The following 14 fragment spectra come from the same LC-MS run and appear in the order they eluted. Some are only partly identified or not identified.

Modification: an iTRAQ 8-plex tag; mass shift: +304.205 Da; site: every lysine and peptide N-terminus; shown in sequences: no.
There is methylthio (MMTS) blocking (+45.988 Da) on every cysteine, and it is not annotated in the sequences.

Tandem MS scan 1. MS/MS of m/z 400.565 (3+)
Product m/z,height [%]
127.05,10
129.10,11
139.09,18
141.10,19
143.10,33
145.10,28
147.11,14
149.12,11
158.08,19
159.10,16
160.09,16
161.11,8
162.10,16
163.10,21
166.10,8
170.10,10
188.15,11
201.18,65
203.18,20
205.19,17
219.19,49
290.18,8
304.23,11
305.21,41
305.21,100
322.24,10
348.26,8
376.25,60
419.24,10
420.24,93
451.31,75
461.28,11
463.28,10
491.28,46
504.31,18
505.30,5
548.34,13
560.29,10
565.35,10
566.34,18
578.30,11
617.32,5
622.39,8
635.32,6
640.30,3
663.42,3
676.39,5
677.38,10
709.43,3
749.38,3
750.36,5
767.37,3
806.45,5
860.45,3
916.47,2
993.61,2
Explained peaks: y1+ at 451.31 | y3+ at 565.35 | y4+ at 622.39 | b3+ at 578.30 | b4+ at 635.32 | b6+ at 749.38 | y3-NH3+ at 548.34 | y5-NH3+ at 676.39 | b3-H2O+ at 560.29 | b4-H2O+ at 617.32 | whole tag at 305.21
Match: SDAGGGK
How sure: fair, 75%

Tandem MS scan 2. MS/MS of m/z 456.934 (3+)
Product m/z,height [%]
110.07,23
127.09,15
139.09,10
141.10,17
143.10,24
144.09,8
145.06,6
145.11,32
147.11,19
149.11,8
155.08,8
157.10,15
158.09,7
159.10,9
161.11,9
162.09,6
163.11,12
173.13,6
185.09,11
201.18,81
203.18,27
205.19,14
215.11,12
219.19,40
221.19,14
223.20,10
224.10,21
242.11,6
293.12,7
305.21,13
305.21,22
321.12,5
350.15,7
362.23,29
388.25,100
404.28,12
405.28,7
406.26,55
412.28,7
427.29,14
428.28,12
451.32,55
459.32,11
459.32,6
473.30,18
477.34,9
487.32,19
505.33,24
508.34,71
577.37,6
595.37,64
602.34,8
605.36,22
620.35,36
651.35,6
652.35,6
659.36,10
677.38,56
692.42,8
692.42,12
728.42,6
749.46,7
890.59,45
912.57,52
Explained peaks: y1+ at 451.32 | y2+ at 508.34 | y3+ at 595.37 | y4+ at 692.42 | b1+ at 406.26 | b2+ at 505.33 | b3+ at 620.35 | b4+ at 677.38 | b2-H2O+ at 487.32 | b3-H2O+ at 602.34 | b4-H2O+ at 659.36 | a2+ at 477.34 | internal-GPS-H2O at 224.10 | internal-GPS at 242.11 | whole tag at 305.21
Match: TVDGPSGK
How sure: firm, 99%

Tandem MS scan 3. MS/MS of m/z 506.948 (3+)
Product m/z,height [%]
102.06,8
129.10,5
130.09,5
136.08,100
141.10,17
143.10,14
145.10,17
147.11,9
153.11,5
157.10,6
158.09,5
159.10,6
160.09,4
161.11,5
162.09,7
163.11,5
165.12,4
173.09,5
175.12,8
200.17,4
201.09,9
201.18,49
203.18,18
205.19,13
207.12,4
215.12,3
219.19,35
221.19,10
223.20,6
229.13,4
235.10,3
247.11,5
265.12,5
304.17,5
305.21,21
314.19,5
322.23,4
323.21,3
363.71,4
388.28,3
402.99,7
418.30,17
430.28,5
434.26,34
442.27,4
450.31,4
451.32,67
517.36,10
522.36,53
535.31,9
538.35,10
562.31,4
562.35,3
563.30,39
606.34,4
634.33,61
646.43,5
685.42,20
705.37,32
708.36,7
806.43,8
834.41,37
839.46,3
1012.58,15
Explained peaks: y1+ at 451.32 | y2+ at 522.36 | y3+ at 685.42 | b1+ at 434.26 | b2+ at 563.30 | b3+ at 634.33 | b4+ at 705.37 | b5+ at 834.41 | a3+ at 606.34 | internal-EA-CO at 173.09 | internal-EA at 201.09 | E immonium at 102.06 | Y immonium at 136.08 | whole tag at 305.21
Match: EEAAEYAK
How sure: firm, 99%

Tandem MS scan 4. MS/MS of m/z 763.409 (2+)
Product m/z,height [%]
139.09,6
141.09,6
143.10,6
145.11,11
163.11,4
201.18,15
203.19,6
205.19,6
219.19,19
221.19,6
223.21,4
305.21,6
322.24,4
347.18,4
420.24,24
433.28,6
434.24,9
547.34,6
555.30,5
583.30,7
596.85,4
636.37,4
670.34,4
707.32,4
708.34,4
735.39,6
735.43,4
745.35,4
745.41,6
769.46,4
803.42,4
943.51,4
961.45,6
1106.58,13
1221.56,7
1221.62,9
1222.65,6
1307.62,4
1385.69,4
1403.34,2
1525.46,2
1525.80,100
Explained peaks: y5+ at 769.46 | y7+ at 943.51 | y8+ at 1106.58 | b1+ at 420.24 | b2+ at 583.30 | b3+ at 670.34 | b6+ at 961.45 | a2+ at 555.30
Match: DYSSGFGGK
How sure: firm, 98%

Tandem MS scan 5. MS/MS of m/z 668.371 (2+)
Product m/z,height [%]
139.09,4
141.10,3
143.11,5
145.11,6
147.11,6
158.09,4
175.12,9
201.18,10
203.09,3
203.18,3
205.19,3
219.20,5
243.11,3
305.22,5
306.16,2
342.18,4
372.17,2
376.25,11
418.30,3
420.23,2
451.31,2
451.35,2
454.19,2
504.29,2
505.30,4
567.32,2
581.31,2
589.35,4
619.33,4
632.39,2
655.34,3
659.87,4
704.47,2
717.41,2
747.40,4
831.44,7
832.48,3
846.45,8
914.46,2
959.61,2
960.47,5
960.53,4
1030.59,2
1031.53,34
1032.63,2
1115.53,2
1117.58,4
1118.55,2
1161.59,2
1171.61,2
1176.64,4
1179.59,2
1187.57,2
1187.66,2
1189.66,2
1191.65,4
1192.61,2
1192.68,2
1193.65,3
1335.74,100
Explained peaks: y1+ at 175.12 | y2+ at 306.16 | y5+ at 589.35 | y6+ at 717.41 | y7+ at 831.44 | b1+ at 376.25 | b2+ at 505.30 | b3+ at 619.33 | b4+ at 747.40 | b5+ at 846.45 | b7+ at 1030.59 | p-NH3++ at 659.87 | p+ at 1335.74
Match: AENQVLAMR
How sure: firm, 99%

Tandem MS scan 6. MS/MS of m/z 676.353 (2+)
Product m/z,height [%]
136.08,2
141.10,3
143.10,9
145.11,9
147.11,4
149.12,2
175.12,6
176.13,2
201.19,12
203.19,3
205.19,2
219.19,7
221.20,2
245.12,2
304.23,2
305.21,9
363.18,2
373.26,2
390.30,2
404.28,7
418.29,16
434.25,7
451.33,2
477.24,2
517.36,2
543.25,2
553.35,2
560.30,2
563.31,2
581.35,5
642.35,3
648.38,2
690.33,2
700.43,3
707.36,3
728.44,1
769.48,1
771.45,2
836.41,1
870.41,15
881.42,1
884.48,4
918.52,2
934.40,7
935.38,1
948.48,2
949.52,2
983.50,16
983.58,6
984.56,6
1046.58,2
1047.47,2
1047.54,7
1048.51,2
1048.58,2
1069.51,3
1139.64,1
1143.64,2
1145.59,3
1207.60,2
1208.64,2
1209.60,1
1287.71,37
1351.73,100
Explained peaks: y1+ at 175.12 | y5+ at 477.24 | y8+ at 934.40 | b1+ at 418.29 | b2+ at 581.35 | b3+ at 728.44 | y2-NH3+ at 245.12 | y8-CH4SO+ at 870.41 | a1+ at 390.30 | a3+ at 700.43 | Y immonium at 136.08 | whole tag at 305.21
Match: IYFM[Oxidation]AGSSR
How sure: good, 90%

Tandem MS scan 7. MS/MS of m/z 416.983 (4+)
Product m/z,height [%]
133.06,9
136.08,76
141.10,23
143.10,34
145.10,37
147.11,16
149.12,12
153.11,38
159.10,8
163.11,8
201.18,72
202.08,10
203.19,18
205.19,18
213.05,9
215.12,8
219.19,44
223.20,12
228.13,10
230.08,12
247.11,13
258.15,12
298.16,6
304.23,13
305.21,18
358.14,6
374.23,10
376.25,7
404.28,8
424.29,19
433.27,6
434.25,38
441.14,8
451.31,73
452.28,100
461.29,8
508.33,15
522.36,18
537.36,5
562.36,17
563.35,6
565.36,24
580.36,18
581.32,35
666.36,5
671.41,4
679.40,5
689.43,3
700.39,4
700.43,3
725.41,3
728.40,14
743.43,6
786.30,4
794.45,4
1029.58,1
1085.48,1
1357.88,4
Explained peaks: y1+ at 451.31 | y2+ at 580.36 | y3+ at 743.43 | b1+ at 452.28 | b2+ at 565.36 | b3+ at 679.40 | y3-H2O+ at 725.41 | a1+ at 424.29 | a2+ at 537.36 | Y immonium at 136.08 | whole tag at 305.21
Match: FINDQYEK
How sure: firm, 99%

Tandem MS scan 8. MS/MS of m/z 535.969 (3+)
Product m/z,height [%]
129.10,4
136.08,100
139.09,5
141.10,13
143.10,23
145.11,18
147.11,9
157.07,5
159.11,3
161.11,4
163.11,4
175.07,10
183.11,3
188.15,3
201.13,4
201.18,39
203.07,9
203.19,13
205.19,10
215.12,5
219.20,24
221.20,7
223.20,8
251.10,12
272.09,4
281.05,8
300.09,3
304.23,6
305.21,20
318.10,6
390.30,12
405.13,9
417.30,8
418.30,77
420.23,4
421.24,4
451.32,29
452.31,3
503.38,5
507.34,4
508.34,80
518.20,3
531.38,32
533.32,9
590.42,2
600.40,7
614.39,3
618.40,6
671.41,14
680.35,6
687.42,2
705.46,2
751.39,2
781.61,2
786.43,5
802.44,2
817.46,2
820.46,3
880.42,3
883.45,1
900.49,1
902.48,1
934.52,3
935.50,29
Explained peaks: y1+ at 451.32 | y2+ at 508.34 | y3+ at 671.41 | y4+ at 786.43 | b1+ at 418.30 | b2+ at 531.38 | b3+ at 618.40 | b5+ at 820.46 | b6+ at 935.50 | y5-H2O+ at 883.45 | b3-H2O+ at 600.40 | a2+ at 503.38 | a3+ at 590.42 | internal-SS at 175.07 | internal-SDD at 318.10 | Y immonium at 136.08 | whole tag at 305.21
Match: ILSSDDYGK
How sure: firm, 99%

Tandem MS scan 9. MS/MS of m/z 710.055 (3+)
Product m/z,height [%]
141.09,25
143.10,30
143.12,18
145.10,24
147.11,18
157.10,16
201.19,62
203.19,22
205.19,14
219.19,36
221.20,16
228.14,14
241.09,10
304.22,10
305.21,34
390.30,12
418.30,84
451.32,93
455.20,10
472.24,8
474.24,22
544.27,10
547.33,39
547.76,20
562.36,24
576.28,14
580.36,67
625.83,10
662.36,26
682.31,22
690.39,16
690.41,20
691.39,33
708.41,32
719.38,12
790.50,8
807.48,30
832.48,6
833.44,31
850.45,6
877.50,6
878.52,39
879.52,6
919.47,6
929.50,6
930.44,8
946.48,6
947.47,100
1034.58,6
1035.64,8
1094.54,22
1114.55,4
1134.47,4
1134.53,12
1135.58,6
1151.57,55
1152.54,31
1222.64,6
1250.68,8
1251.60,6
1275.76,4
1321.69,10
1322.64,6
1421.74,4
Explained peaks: y1+ at 451.32 | y2+ at 580.36 | y3+ at 708.41 | y4+ at 807.48 | y5+ at 878.52 | b1+ at 418.30 | b2+ at 547.33 | b3+ at 662.36 | b4+ at 719.38 | b5+ at 833.44 | b6+ at 947.47 | b7+ at 1094.54 | b8+ at 1151.57 | b10+ at 1321.69 | y2-H2O+ at 562.36 | y3-H2O+ at 690.41 | y3-NH3+ at 691.39 | b6-NH3+ at 930.44 | b8-NH3+ at 1134.53 | a1+ at 390.30 | a6+ at 919.47 | internal-GV at 157.10 | internal-VQ at 228.14 | whole tag at 305.21
Match: IEDGNNFGVAVQEK
How sure: firm, 99%

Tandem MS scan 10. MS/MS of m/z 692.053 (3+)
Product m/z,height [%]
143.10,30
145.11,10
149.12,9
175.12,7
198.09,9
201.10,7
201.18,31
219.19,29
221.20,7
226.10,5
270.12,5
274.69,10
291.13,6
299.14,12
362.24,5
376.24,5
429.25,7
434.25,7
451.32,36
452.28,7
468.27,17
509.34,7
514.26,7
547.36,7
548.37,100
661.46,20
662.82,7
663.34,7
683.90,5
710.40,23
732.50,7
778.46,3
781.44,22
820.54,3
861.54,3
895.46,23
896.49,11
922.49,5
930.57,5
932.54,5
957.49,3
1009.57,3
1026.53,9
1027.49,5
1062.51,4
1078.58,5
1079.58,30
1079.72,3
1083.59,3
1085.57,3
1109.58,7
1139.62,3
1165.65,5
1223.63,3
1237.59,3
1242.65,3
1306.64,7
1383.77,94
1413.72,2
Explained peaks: y1+ at 451.32 | y2+ at 548.37 | y2++ at 274.69 | y3+ at 661.46 | y4+ at 732.50 | b1+ at 468.27 | b3+ at 710.40 | b4+ at 781.44 | b6+ at 1026.53 | b10+ at 1413.72 | y6-NH3+ at 930.57
Match: YLEANMTQSALPK
How sure: firm, 99%

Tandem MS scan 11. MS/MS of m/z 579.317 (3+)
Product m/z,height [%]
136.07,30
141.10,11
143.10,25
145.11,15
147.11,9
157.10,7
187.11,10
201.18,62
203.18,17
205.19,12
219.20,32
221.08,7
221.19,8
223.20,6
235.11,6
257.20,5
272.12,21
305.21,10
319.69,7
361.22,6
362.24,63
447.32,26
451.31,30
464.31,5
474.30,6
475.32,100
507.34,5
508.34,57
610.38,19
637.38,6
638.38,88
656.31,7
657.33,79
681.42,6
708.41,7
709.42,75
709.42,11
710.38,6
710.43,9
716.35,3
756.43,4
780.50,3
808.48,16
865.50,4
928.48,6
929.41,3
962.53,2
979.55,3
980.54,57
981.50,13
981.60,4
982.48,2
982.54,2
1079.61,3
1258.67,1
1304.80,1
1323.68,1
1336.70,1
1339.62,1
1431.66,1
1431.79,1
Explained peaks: y1+ at 451.31 | y2+ at 508.34 | y3+ at 657.33 | b1+ at 362.24 | b2+ at 475.32 | b3+ at 638.38 | b4+ at 709.42 | b5+ at 808.48 | b6+ at 865.50 | b7+ at 980.54 | b8+ at 1079.61 | b7-H2O+ at 962.53 | a2+ at 447.32 | a3+ at 610.38 | a4+ at 681.42 | internal-VG at 157.10 | internal-YA at 235.11 | internal-VGD at 272.12 | Y immonium at 136.07
Match: GIYAVGDVCGK
How sure: firm, 99%

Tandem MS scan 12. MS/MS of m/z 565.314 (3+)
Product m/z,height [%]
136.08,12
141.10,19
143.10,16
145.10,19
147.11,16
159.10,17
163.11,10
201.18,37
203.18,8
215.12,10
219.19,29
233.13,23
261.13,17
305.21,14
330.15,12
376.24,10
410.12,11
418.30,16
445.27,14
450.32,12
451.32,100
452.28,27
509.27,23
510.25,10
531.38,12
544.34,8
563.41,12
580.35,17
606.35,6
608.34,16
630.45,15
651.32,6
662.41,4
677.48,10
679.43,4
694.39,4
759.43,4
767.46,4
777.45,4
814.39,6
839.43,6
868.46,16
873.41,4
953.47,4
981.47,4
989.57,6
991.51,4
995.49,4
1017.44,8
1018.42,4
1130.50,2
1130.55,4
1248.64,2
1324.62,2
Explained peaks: y1+ at 451.32 | y3+ at 677.48 | b2+ at 509.27 | b3+ at 608.34 | b5+ at 868.46 | b6+ at 1017.44 | b7+ at 1130.55 | b2-CH4SO+ at 445.27 | b3-CH4SO+ at 544.34 | a3+ at 580.35 | internal-PYC at 410.12
Match: M[Oxidation]GVPYCIIK
How sure: firm, 98%

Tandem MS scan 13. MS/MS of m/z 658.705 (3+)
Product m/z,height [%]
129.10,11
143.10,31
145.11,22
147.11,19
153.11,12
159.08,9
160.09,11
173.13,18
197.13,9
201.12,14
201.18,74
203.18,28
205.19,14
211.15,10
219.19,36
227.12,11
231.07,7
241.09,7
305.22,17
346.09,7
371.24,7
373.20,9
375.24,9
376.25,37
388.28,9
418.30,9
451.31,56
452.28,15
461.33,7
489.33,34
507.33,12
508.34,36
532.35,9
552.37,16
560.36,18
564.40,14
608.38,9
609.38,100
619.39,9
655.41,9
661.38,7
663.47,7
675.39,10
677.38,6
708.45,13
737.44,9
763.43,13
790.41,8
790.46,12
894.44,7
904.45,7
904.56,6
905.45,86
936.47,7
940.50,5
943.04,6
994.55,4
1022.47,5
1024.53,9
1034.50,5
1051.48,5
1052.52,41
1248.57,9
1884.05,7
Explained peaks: y1+ at 451.31 | y2+ at 508.34 | y3+ at 609.38 | y4+ at 708.45 | b1+ at 376.25 | b2+ at 489.33 | b3+ at 560.36 | b4+ at 675.39 | b5+ at 790.41 | b6+ at 905.45 | b7+ at 1052.52 | y6-H2O+ at 904.56 | b7-H2O+ at 1034.50 | a2+ at 461.33 | internal-TV at 201.12
Match: ALADDDFLTVTGK
How sure: firm, 99%

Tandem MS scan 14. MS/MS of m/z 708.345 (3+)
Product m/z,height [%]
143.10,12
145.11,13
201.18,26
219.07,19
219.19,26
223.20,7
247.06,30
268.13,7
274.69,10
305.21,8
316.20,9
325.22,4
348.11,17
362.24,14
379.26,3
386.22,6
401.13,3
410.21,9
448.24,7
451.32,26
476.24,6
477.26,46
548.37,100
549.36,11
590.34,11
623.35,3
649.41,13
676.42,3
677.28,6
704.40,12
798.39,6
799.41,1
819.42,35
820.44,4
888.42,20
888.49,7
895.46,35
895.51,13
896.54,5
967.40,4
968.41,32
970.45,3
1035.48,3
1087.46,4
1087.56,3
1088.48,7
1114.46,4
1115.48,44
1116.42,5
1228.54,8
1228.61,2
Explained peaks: y1+ at 451.32 | y2+ at 548.37 | y2++ at 274.69 | y3+ at 649.41 | y3++ at 325.22 | y5+ at 895.46 | y5++ at 448.24 | b1+ at 362.24 | b2+ at 477.26 | b3+ at 590.34 | b4+ at 704.40 | b5+ at 819.42 | b6+ at 968.41 | b7+ at 1115.48 | y3-H2O++ at 316.20 | whole tag at 305.21
Match: GDLNDCFIPCTPK
How sure: firm, 99%

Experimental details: Organism(s): Homo sapiens. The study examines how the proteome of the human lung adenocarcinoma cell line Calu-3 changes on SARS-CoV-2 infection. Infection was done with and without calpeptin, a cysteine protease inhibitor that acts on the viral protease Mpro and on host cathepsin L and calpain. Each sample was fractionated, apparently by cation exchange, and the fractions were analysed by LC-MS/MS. The sample: strain: Calu-3; material: cells. Protease for the digest: trypsin. Data were collected on TripleTOF 5600.